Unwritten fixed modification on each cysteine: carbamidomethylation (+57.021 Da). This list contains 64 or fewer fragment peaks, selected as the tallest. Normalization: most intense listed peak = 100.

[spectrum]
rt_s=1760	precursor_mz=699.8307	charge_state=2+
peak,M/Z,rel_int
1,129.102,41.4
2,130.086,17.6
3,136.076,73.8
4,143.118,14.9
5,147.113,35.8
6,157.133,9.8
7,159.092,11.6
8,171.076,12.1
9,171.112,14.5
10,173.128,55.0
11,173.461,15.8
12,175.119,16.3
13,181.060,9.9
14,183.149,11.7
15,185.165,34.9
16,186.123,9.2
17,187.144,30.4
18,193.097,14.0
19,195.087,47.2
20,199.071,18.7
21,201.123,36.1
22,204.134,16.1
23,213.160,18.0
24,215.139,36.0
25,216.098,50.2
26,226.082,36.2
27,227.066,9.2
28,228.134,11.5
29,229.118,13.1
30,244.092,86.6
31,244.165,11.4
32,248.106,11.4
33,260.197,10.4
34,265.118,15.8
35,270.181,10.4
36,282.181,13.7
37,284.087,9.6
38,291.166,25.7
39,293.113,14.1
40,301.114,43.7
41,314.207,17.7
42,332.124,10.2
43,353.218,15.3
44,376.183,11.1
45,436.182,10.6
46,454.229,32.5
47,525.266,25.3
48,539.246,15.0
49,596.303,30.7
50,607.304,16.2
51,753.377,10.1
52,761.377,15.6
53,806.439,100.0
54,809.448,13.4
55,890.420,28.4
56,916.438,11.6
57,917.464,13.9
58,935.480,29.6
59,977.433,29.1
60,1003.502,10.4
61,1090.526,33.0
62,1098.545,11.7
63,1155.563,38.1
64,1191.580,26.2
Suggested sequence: NEGYEPIAAYSGK - high
Molecular formula: C62H91N15O22; Precursor error: +0.4 ppm; Explained intensity: 52%; Cleavages seen: 10 of 12; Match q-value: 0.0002; Order not fixed by the main ion series: N1-E2, P6-I7
Fragment assignments: 147.113 (y1), 204.134 (y2), 291.166 (y3), 454.229 (y4), 525.266 (y5), 596.303 (y6), 806.439 (y8), 935.480 (y9), 1098.545 (y10), 1155.563 (y11), 244.092 (b2), 301.114 (b3), 129.102 (y1-18), 130.086 (y1-17), 186.123 (y2-18), 917.464 (y9-18), 226.082 (b2-18), 227.066 (b2-17), 284.087 (b3-17), 216.098 (a2), 265.118 (internal YE-28), 282.181 (internal PIA), 293.113 (internal YE), 353.218 (internal PIAA), 136.076 (imm. Y)

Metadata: Mouse cecal microbial communities were incubated anaerobically in diluted medium with inulin, either unlabeled or uniformly 13C-labeled, to trace substrate assimilation into proteins by proteomic stable isotope probing. Samples were taken over a 24-hour time course (0–24 h) with biological replicates and analysed by label-free metaproteomics. Cleavage enzyme: trypsin. MS/MS on Orbitrap Fusion, fragmentation by HCD.